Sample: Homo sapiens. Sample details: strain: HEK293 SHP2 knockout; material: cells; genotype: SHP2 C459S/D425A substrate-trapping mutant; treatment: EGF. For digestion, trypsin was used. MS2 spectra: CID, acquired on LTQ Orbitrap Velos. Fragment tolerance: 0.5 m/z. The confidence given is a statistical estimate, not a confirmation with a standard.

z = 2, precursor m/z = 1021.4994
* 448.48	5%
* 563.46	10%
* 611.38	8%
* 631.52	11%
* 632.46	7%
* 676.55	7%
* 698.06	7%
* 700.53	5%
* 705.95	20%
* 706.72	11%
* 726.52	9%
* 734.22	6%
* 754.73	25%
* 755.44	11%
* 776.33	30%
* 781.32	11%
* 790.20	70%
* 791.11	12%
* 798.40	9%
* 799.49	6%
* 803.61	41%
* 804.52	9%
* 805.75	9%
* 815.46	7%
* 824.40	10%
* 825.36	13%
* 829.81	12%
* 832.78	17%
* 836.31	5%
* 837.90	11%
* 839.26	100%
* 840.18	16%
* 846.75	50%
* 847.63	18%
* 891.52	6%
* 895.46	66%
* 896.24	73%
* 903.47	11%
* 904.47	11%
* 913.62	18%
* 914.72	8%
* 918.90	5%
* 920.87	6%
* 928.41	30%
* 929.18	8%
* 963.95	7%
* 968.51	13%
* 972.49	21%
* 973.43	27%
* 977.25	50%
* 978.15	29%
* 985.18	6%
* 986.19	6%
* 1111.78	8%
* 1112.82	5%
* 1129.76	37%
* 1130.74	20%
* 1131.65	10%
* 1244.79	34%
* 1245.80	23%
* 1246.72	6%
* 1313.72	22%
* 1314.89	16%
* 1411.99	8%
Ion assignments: 631.52: y6 | 798.40: y7 | 913.62: y8 | 903.47: b9 | 1129.76: b11 | 1244.79: b12 | 1411.99: b13 | 700.53: y7-H3PO4 | 815.46: y8-H3PO4 | 895.46: y8-H2O | 1111.78: b11-H2O | 1313.72: b13-H3PO4 | 972.49: precursor-H3PO4²⁺ | 799.49: y7 iso1 | 914.72: y8 iso1 | 1130.74: b11 iso1 | 1245.80: b12 iso1 | 1314.89: b13-H3PO4 iso1
Possible identities:
1. LPSPPGPQELLDS[Phospho]PPALYA	probable
Elemental formula: C91H141N20O31P | Calculated monoisotopic mass: 2040.9809 Da | Backbone bonds with an ion: 4 of 18 | Source protein: Docking protein 1 (DOK1, Q99704) | Residues: 279-297 | Taxon: Homo sapiens | Measured neutral mass: 2040.984 Da | Peptide ends: one end was not made by the enzyme | Order not fixed by the main ion series: L1-E9, P14-A19